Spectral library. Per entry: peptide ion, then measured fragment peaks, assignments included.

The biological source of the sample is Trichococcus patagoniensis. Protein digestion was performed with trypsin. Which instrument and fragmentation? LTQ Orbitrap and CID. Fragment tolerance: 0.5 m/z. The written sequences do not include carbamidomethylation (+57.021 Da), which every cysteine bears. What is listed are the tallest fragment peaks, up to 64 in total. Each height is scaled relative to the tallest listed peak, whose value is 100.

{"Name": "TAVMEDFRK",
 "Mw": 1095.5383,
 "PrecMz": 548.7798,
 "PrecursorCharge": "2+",
 "peak_list": [[182.3, 10], [226.8, 17], [233.2, 14], [236.2, 15], [271.4, 14], [272.2, 28, "b3"], [288.4, 9], [299.0, 10], [349.2, 12], [357.0, 14], [375.1, 13], [401.0, 20], [413.6, 21], [419.2, 13], [430.6, 19], [450.4, 39, "y3"], [451.5, 11, "y3 isotope"], [460.4, 9], [462.6, 68], [463.2, 77, "y7++"], [463.8, 11], [475.4, 13], [476.0, 15], [484.4, 17], [485.2, 10], [498.2, 28, "y8++"], [498.9, 48], [500.4, 9], [503.4, 16], [504.4, 12], [505.2, 16], [513.1, 15], [514.1, 36, "b5-H2O"], [516.0, 11], [521.7, 15], [525.8, 13], [527.1, 62], [527.9, 15], [530.3, 20], [531.0, 49], [532.2, 62, "b5"], [536.6, 10], [539.5, 30], [540.3, 33], [565.2, 32, "y4"], [566.2, 10, "y4 isotope"], [616.2, 15], [619.1, 21], [633.9, 12], [646.9, 12], [648.0, 9], [683.5, 14], [694.3, 49, "y5"], [695.5, 51], [704.9, 10], [736.1, 9], [750.3, 28], [776.4, 19], [825.2, 53, "y6"], [826.4, 100], [836.2, 12], [924.5, 19, "y7"], [925.4, 24], [989.5, 13]]}
Reliability: very strong, 99%

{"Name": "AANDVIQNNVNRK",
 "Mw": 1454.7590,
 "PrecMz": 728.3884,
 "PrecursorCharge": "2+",
 "peak_list": [[229.8, 4], [293.7, 6], [329.0, 6], [371.9, 12, "b4"], [382.4, 8], [383.3, 5], [400.3, 6, "y3-NH3"], [417.3, 12, "y3"], [424.9, 8], [426.0, 8], [436.3, 8], [437.0, 4], [443.0, 8], [453.5, 6], [454.1, 6, "b5-NH3"], [471.0, 22, "b5"], [493.1, 9], [496.2, 5], [499.4, 5, "y4-NH3"], [513.2, 7], [516.2, 12, "y4"], [539.0, 6], [542.7, 47, "y9++"], [543.4, 10], [567.2, 7, "b6-NH3"], [578.2, 5], [584.3, 5, "b6"], [598.1, 6], [600.4, 8, "y10++"], [616.3, 8], [630.4, 12, "y5"], [640.7, 7], [648.2, 7], [649.2, 6], [653.6, 7], [657.6, 44, "y11++"], [692.9, 9, "y12++"], [697.7, 5], [710.6, 13], [711.6, 8], [712.3, 5, "b7"], [719.7, 100, "prec-H2O++"], [720.4, 25], [744.4, 45, "y6"], [745.7, 4], [809.2, 6, "b8-NH3"], [824.7, 7], [854.4, 10, "y7-H2O"], [855.6, 21, "y7-NH3"], [857.8, 6], [871.8, 7], [872.5, 53, "y7"], [873.5, 9, "y7 isotope"], [956.8, 6], [968.4, 17, "y8-NH3"], [969.6, 5], [985.6, 90, "y8"], [986.6, 7, "y8 isotope"], [1039.5, 5, "b10"], [1067.5, 9, "y9-NH3"], [1084.6, 21, "y9"], [1153.4, 5, "b11"], [1199.6, 6, "y10"], [1327.5, 12]]}
Reliability: very strong, 99%

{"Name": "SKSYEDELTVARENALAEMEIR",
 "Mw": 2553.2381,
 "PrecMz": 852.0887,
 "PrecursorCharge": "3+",
 "peak_list": [[285.5, 2], [303.2, 2, "b3"], [548.5, 2], [690.7, 2], [702.0, 9, "y12++"], [702.9, 2], [710.2, 3, "b6"], [713.5, 3], [732.9, 2], [748.3, 3, "y6"], [751.7, 3], [755.4, 4], [763.5, 2], [802.2, 8, "y14++"], [803.1, 4], [805.8, 2], [817.8, 2], [819.0, 4], [820.2, 14], [821.4, 3], [823.4, 9, "y21+++"], [829.3, 3], [830.3, 7], [834.5, 3], [835.5, 3], [838.5, 2, "b15-H2O++"], [839.5, 2], [840.2, 2], [843.2, 3], [857.5, 2], [904.2, 3, "b16++"], [914.1, 2, "y16-H2O++"], [923.0, 16, "y16++"], [923.7, 7], [924.6, 2], [939.8, 4, "b17++"], [969.7, 2], [980.9, 27, "y17++"], [1004.4, 6], [1035.6, 3, "b9-H2O"], [1036.6, 3, "b9-H2O isotope"], [1045.0, 17, "y18++"], [1045.8, 13], [1053.3, 2], [1070.3, 2], [1117.5, 2, "y19-H2O++"], [1125.4, 6], [1126.5, 19, "y19++"], [1127.1, 34], [1134.1, 14, "b20++"], [1134.8, 8], [1152.5, 3, "b10"], [1161.2, 19, "y20-H2O++"], [1162.2, 6], [1170.0, 79, "y20++"], [1170.7, 100], [1171.9, 2], [1181.4, 2], [1191.4, 3], [1210.1, 2], [1228.6, 2], [1291.4, 6], [1304.5, 2], [1543.2, 2]]}
Reliability: very strong, 99%